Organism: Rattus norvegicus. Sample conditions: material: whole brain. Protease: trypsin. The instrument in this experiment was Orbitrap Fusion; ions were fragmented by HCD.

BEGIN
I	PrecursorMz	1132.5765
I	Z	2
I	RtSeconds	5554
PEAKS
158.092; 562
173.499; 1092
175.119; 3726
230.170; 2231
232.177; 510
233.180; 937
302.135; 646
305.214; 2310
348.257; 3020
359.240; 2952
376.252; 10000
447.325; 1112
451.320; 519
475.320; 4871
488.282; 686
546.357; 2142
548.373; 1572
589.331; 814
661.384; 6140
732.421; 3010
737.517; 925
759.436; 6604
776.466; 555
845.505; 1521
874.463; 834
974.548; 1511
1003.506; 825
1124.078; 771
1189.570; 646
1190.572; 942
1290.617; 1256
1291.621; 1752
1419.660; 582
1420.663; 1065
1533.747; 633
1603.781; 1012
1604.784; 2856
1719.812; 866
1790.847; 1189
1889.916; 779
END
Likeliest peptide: [+304.2071]-AVADALETGEEDAVTEALR - 99%
Formula: C89[13C]7H159N23[15N]2O37
Precursor mass error: -5.3 ppm
Bond coverage: 15 of 18
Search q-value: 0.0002
Species: Rattus norvegicus
Precursor neutral mass: 2263.138 Da
Residues the ladder does not order: G9-E10, A13-V14, A17-L18
Annotated peaks:
158.092,y1-17
175.119,y1
302.135,internal TEA
305.214,intact tag
348.257,a1
359.240,y3
376.252,b1
447.325,a2
475.320,b2
488.282,y4
546.357,b3
589.331,y5
661.384,b4
732.421,b5
759.436,y7
845.505,b6
874.463,y8
974.548,b7
1003.506,y9
1124.078,precursor-17^2
1189.570,y11
1190.572,y11+i
1290.617,y12
1291.621,y12+i
1419.660,y13
1603.781,y15